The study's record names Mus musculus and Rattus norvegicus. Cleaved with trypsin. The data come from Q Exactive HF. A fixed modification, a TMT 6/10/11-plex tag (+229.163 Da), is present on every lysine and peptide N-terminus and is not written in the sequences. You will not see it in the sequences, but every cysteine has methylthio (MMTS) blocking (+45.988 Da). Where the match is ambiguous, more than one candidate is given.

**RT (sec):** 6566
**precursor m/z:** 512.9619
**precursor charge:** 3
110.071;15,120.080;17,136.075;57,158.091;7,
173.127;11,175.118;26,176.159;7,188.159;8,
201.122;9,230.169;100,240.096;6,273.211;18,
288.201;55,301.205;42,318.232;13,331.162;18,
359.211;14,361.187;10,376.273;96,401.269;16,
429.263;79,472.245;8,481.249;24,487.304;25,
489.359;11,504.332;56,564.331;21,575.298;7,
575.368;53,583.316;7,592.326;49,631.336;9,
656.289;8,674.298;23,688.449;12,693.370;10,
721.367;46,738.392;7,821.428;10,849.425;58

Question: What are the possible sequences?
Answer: AQYEQLAQK [very strong]

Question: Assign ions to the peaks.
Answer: 230.169 tag ion, 376.273 y1, 429.263 b2, 849.425 b5, 136.075 immonium Y, 504.332 y2, 575.368 y3, 592.326 b3, 721.367 b4, 301.205 b1, 487.304 y2-NH3, 564.331 a3, 273.211 a1, 401.269 a2, 688.449 y4, 821.428 a5, 693.370 a4, 575.298 b3-NH3

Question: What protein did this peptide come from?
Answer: Keratin, type I cytoskeletal 18 (Krt18, Q5BJY9, Rattus norvegicus), residues 247 to 255.